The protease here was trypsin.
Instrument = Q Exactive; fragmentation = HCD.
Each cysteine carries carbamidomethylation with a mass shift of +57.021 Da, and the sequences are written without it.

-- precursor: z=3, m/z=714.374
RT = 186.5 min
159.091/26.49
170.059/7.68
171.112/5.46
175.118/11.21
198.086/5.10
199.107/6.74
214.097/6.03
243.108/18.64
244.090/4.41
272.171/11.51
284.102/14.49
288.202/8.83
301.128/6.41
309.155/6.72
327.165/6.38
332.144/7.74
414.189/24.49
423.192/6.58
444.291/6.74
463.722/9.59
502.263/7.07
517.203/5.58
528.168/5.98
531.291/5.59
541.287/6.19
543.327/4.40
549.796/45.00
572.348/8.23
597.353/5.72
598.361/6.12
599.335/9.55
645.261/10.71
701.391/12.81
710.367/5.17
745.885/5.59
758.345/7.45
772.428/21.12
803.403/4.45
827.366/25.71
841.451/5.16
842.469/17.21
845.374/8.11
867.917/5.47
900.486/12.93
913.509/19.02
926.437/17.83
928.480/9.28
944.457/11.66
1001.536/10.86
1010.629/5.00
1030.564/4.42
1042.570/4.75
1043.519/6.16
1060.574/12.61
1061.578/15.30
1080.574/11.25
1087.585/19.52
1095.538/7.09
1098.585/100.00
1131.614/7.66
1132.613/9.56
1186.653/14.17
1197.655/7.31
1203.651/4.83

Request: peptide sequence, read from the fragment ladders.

Neutral precursor mass: 2140.100 Da, from m/z 714.374 at charge 3+.

y series, reading in from the C-terminus, initial value water plus a proton (19.018):
y1 175.118: +156.100 = R
y2 288.202: +113.084 = L/I
y(n) 444.291: +156.089 = perhaps R, or G + V (order unknown)
y(n) 572.348: +128.057 = Q
y(n) 701.391: +129.043 = E
y(n) 772.428: +71.037 = A
y(n) 900.486: +128.058 = Q
y(n) 1001.536: +101.050 = T
y(n) 1098.585: +97.049 = P
y(n) 1197.655: +99.070 = V
Going from the last y ion to the whole peptide (MH+): 943.45 = an unresolved gap

The b-ion series, read from the N-terminus, with a start of 1.007 (one proton):
b(n) 517.203: +516.196 = an unresolved gap
b(n) 645.261: +128.058 = Q
b(n) 758.345: +113.084 = L/I
b(n) 845.374: +87.029 = S
b(n) 1043.519: +198.145 = perhaps V + V

The complement of y 1197.655 lies 99.09 from b 845.374: V

That gives [516.196]QLSVVPTQAEQ[156.089]LR; these steps do not settle the rest. L stands for leucine or isoleucine, which have the same mass.

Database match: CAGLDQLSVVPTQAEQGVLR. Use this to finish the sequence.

516.196 Da is C[Carbamidomethyl]AGLD, whose residues add up to 516.200.
156.089 Da is GV, whose residues add up to 156.090.
Whole peptide: calculated 2140.095 Da, measured 2140.100.

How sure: 0.99
Identified fragments: y1 = 175.12; y2 = 288.20; y4 = 444.29; y5 = 572.35; y6 = 701.39; y7 = 772.43; y8 = 900.49; y9 = 1001.54; y10 = 1098.59; y10++ = 549.80; y11 = 1197.66; y11++ = 599.34; b5 = 517.20; b6 = 645.26; b7 = 758.35; b8 = 845.37; b10 = 1043.52; y10-H2O = 1080.57; y10-NH3++ = 541.29; b8-H2O = 827.37; b9-H2O = 926.44; internal GL = 171.11; internal PT = 199.11; internal DQ = 244.09; internal PTQ-H2O = 309.16; internal PTQ = 327.17